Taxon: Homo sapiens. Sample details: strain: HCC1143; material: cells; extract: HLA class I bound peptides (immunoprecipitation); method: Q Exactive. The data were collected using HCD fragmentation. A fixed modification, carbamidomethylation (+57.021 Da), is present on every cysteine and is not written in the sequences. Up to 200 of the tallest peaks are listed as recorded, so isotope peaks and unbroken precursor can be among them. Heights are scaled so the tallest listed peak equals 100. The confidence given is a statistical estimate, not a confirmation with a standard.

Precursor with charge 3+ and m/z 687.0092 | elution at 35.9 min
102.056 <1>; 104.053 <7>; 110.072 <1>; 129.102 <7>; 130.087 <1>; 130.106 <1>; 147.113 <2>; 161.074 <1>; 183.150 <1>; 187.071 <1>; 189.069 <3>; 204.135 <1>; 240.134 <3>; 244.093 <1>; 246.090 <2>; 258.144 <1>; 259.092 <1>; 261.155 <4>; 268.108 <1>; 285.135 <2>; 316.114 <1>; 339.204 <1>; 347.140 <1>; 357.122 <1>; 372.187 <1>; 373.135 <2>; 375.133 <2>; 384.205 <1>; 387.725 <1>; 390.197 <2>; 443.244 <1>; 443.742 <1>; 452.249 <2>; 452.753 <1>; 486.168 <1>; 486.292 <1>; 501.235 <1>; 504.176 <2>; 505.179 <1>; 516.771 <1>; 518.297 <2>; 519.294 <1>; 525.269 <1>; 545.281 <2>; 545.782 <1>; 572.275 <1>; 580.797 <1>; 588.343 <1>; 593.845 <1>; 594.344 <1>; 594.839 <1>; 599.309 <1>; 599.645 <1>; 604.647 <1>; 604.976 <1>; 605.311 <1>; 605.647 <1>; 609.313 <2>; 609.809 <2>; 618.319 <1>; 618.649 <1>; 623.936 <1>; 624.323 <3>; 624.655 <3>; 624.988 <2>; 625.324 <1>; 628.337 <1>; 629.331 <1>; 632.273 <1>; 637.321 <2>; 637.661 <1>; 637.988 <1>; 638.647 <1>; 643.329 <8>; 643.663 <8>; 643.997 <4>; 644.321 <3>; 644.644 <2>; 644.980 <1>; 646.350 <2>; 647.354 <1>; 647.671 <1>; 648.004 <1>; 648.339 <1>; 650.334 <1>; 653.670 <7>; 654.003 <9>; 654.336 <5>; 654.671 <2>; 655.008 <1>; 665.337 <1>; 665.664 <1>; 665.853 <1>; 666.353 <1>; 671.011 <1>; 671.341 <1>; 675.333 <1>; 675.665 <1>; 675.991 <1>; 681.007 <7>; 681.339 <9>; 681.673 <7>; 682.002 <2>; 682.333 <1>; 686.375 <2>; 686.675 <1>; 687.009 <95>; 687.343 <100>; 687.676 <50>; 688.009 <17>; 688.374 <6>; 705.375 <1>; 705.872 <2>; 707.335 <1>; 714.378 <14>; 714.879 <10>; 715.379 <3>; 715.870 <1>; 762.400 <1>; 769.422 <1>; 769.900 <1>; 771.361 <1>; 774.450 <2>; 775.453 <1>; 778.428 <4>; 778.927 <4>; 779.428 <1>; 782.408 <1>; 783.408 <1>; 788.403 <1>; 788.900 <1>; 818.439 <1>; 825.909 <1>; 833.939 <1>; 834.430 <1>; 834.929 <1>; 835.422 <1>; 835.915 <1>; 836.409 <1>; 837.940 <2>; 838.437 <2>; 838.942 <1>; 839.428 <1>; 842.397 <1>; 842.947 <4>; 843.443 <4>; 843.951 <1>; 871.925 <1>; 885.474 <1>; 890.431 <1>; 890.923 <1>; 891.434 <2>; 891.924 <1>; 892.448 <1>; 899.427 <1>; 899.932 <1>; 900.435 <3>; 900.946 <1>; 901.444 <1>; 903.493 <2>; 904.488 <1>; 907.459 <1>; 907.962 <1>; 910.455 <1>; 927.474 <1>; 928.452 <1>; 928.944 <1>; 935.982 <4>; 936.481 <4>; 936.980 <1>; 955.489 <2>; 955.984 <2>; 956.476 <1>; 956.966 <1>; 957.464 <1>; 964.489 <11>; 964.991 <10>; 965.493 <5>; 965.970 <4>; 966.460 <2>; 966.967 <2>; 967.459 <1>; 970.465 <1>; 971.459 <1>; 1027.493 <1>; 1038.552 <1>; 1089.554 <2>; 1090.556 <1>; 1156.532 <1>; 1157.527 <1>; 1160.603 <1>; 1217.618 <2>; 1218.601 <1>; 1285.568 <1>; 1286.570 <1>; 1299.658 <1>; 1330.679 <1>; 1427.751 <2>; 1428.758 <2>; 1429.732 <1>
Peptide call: MGGEEKPIGAGEEKQKEGGK
P(correct): 99%
Alternatives: n/a
Modified residues: none; Formula: C85H143N25O32S; Calculated monoisotopic mass: 2058.0052 Da; Matched intensity: 86%; Cleavages seen: 19 of 19; Protein: Threonine--tRNA ligase 1, cytoplasmic (TARS1, P26639); Protein's organism: Homo sapiens; Observed mass: 2058.006 Da; Residues whose order the peaks leave open: none
Fragment annotation:
147.113	y1+
204.135	y2+
261.155	y3+
390.197	y4+
518.297	y5+
646.350	y6+
774.450	y7+
387.725	y7++
903.493	y8+
452.249	y8++
516.771	y9++
1089.554	y10+
545.281	y10++
1160.603	y11+
580.797	y11++
1217.618	y12+
609.313	y12++
1330.679	y13+
665.853	y13++
1427.751	y14+
714.378	y14++
778.428	y15++
842.947	y16++
907.459	y17++
605.311	y17+++
935.982	y18++
624.323	y18+++
964.489	y19++
643.329	y19+++
189.069	b2+
246.090	b3+
375.133	b4+
504.176	b5+
632.273	b6+
842.397	b8+
899.427	b9+
970.465	b10+
1027.493	b11+
1156.532	b12+
1285.568	b13+
707.335	b14++
771.361	b15++
835.422	b16++
899.932	b17++
928.452	b18++
956.966	b19++
129.102	y1-H2O+
130.087	y1-NH3+
372.187	y4-H2O+
628.337	y6-H2O+
629.331	y6-NH3+
885.474	y8-H2O+
443.244	y8-H2O++
705.375	y14-H2O++
705.872	y14-NH3++
769.422	y15-H2O++
769.900	y15-NH3++
833.939	y16-H2O++
834.430	y16-NH3++
927.474	y18-NH3++
955.489	y19-H2O++
357.122	b4-H2O+
486.168	b5-H2O+
890.923	b17-H2O++
891.434	b17-NH3++
161.074	a2+
347.140	a4+
681.007	precursor-H2O+++
687.009	precursor+++
187.071	int(GE)
240.134	int(EK-H2O)
244.093	int(GGE)
258.144	int(EK)
259.092	int(EE)
316.114	int(GEE)
339.204	int(PIGA)
373.135	int(GGEE)
525.269	int(PIGAGE)
102.056	immonium E
104.053	immonium M
130.106	y1-H2O+ isotope
443.742	y8-H2O++ isotope
452.753	y8++ isotope
505.179	b5+ isotope
545.782	y10++ isotope
605.647	y17+++ isotope
609.809	y12++ isotope
624.655	y18+++ isotope
624.988	y18+++ 2nd isotope
625.324	y18+++ 3rd isotope
643.663	y19+++ isotope
643.997	y19+++ 2nd isotope
647.354	y6+ isotope
666.353	y13++ isotope
681.339	precursor-H2O+++ isotope
681.673	precursor-H2O+++ 2nd isotope
682.002	precursor-H2O+++ 3rd isotope
687.343	precursor+++ isotope
687.676	precursor+++ 2nd isotope
688.009	precursor+++ 3rd isotope
714.879	y14++ isotope
715.379	y14++ 2nd isotope
775.453	y7+ isotope
778.927	y15++ isotope
779.428	y15++ 2nd isotope
834.929	y16-NH3++ isotope
843.443	y16++ isotope
843.951	y16++ 2nd isotope
900.435	b17++ isotope
907.962	y17++ isotope
936.481	y18++ isotope
936.980	y18++ 2nd isotope
955.984	y19-H2O++ isotope
957.464	b19++ isotope
964.991	y19++ isotope
965.493	y19++ 2nd isotope
1090.556	y10+ isotope
1157.527	b12+ isotope
1286.570	b13+ isotope
1428.758	y14+ isotope